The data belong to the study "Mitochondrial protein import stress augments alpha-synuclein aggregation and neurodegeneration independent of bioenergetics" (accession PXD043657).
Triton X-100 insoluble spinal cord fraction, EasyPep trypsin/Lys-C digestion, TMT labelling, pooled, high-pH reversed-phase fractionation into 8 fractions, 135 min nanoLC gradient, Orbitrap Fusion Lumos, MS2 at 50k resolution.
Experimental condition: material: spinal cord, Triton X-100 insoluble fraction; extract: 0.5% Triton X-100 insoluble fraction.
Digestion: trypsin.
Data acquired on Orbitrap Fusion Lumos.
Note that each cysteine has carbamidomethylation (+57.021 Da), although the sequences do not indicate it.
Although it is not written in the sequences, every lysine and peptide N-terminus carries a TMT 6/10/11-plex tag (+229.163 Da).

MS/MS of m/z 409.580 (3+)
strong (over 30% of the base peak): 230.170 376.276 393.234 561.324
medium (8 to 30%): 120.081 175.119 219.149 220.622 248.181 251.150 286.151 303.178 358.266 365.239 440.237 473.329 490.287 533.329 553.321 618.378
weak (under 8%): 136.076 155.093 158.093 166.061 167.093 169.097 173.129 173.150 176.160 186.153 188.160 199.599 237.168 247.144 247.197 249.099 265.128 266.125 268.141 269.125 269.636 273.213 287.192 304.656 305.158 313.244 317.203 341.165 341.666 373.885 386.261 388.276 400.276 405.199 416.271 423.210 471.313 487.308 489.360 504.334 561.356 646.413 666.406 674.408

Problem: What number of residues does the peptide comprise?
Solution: Length: 8 residues.

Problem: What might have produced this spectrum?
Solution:
  YPALLHQR	99%

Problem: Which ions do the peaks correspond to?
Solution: [(136.076, "imm Y"), (158.093, "y1-NH3"), (169.097, "int PA"), (175.119, "y1"), (220.622, "y3++"), (230.170, "cleaved tag"), (251.150, "int LH"), (266.125, "int HQ"), (286.151, "y2-NH3"), (303.178, "y2"), (365.239, "a1"), (393.234, "b1"), (423.210, "y3-NH3"), (440.237, "y3"), (490.287, "b2"), (533.329, "a3"), (553.321, "y4"), (561.324, "b3"), (646.413, "a4"), (666.406, "y5"), (674.408, "b4")]

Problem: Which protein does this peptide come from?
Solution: Lysophospholipase D GDPD1 (Gdpd1, Q9CRY7), residues 26 to 33.

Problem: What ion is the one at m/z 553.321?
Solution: m/z 553.321 corresponds to y4, i.e. the last 4 residues (LHQR), charge 1+.

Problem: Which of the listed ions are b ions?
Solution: b1, b2, b3 and b4.

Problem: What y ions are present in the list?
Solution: y1, y2, y3, y4 and y5.